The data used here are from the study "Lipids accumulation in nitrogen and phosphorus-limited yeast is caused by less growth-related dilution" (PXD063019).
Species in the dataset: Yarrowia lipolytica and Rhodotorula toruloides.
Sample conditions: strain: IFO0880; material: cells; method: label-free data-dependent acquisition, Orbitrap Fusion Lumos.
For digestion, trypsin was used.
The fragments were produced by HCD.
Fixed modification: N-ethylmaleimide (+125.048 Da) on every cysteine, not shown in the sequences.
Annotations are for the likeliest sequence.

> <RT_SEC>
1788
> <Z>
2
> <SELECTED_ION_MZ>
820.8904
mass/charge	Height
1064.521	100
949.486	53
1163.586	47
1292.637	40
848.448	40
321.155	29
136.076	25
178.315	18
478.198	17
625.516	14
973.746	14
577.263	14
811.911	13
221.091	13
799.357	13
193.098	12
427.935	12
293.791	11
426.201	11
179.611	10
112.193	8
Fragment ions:
ion	m/z
immonium Y	136.076
GY-28 internal	193.098
GY internal	221.091
b5	478.198
b6	577.263
y9	848.448
y10	949.486
y11	1064.521
y12	1163.586
y13	1292.637
Top hit: GAGYEVDTGTTQTAAAK (0.90)
Mods: none | Bond coverage: 5 of 16 | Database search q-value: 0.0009